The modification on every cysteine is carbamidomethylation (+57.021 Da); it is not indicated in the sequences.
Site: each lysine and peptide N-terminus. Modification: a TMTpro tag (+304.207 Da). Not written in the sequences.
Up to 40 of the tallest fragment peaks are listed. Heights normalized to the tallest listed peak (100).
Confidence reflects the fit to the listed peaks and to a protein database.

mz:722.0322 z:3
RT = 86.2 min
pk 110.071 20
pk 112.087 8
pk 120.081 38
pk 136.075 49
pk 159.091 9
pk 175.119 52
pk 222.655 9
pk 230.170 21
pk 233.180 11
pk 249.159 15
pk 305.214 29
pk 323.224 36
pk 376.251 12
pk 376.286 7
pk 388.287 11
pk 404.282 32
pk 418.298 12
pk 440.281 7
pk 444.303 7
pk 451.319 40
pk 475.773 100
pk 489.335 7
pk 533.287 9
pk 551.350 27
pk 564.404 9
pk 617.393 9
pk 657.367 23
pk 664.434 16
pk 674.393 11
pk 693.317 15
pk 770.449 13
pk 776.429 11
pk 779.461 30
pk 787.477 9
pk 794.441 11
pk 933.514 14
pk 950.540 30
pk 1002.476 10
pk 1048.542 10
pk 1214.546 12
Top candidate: VFLDCCN(deam)YITELRR (very strong)
Precursor mass error: -1.4 ppm; Explained intensity: 69%; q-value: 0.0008; Organism: Homo sapiens; Order not shown by the fragments: T10-E11, L12-R13
Ion assignments:
* 175.119 = y1
* 444.303 = y3
* 222.655 = y3²⁺
* 674.393 = y5
* 787.477 = y6
* 950.540 = y7
* 475.773 = y7²⁺
* 533.287 = y8²⁺
* 693.317 = y10²⁺
* 404.282 = b1
* 551.350 = b2
* 664.434 = b3
* 779.461 = b4
* 1214.546 = b7
* 657.367 = y5-NH3
* 770.449 = y6-NH3
* 933.514 = y7-NH3
* 1048.542 = y8-NH3
* 376.286 = a1
* 112.087 = immonium R-NH3
* 120.081 = immonium F
* 136.075 = immonium Y
* 305.214 = intact tag

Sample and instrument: The origin of the sample is Homo sapiens. Protein digestion was performed with trypsin. The spectra come from Orbitrap Exploris 480, and fragmentation was by HCD.